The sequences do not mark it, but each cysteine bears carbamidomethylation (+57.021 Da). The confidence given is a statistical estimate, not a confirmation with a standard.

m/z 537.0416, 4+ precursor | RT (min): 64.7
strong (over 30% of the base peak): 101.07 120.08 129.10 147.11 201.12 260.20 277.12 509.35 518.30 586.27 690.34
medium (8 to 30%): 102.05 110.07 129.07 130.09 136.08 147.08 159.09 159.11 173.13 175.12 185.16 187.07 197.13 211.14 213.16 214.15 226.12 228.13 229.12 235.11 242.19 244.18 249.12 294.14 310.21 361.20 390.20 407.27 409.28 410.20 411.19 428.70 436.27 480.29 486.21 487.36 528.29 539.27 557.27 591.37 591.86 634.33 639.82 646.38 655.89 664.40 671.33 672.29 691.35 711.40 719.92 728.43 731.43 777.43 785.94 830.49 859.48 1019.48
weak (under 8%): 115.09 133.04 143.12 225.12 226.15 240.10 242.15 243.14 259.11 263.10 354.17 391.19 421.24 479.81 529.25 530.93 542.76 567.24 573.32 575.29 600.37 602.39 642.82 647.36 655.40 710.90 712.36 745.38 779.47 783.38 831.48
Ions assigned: 147.11 = y1 | 260.20 = y2 | 487.36 = y4 | 244.18 = y4++ | 602.39 = y5 | 731.43 = y6 | 830.49 = y7 | 479.81 = y8++ | 600.37 = y10++ | 664.40 = y11++ | 728.43 = y12++ | 785.94 = y13++ | 859.48 = y14++ | 573.32 = y14+++ | 242.15 = b2 | 575.29 = b5 | 129.10 = y1-H2O | 130.09 = y1-NH3 | 242.19 = y2-H2O | 591.37 = y10-H2O++ | 591.86 = y10-NH3++ | 655.40 = y11-H2O++ | 655.89 = y11-NH3++ | 719.92 = y12-NH3++ | 777.43 = y13-NH3++ | 225.12 = b2-NH3 | 410.20 = b4-H2O | 411.19 = b4-NH3 | 557.27 = b5-H2O | 672.29 = b6-H2O | 101.07 = a1 | 214.15 = a2 | 102.05 = imm E | 120.08 = imm F
Call: QLADFDQQQIKVEDVKLK [99%]
Mods: none
Mass error: -4.9 ppm
Explained intensity: 40%
Bonds covered: 13 of 17
Precursor neutral mass: 2144.137 Da
Order taken from the database: Q1-L2, A3-D4, Q9-I10, V15-K16

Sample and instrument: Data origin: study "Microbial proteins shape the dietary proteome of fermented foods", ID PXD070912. Experimental condition: material: tempeh; extract: SDS lysate, S-Trap tryptic peptides. The proteins had been digested by trypsin. The spectra come from Orbitrap Exploris 480, and fragmentation was by HCD.